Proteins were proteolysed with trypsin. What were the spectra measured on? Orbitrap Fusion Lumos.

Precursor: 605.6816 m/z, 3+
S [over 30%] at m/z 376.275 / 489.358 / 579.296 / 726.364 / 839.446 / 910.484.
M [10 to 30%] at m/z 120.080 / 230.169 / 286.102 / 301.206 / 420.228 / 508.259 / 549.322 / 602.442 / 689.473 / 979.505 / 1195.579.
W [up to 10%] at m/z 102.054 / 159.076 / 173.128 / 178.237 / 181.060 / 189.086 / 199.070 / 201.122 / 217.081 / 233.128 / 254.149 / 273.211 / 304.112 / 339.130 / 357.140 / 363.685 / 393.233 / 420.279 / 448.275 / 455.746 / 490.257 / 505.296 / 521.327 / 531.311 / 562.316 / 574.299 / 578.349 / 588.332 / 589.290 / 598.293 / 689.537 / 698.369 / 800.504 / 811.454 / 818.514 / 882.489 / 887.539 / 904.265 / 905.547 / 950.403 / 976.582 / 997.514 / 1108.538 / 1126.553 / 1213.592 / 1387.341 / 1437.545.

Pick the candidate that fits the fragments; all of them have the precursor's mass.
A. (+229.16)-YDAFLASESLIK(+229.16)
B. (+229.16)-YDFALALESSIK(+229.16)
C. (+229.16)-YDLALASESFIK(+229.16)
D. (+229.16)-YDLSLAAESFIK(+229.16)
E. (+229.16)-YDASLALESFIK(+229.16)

A
Matches (b and y ions) = 16 for A, 9 for B, 4 for C, 4 for D and 5 for E.

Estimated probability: 99%
Ions assigned: 102.054 immonium E | 120.080 immonium F | 159.076 int AS | 173.128 int SL-CO | 189.086 int SE-CO | 199.070 int SE-H2O | 201.122 int SL | 217.081 int SE | 230.169 tag ion | 286.102 int SES-H2O | 304.112 int SES | 376.275 y1 | 393.233 b1 | 489.358 y2 | 508.259 b2 | 579.296 b3 | 602.442 y3 | 689.473 y4 | 698.369 a4 | 726.364 b4 | 800.504 y5-H2O | 811.454 a5 | 818.514 y5 | 839.446 b5 | 882.489 a6 | 887.539 y6-H2O | 905.547 y6 | 910.484 b6 | 976.582 y7 | 979.505 b7-H2O | 997.514 b7 | 1108.538 b8-H2O | 1126.553 b8 | 1195.579 b9-H2O | 1213.592 b9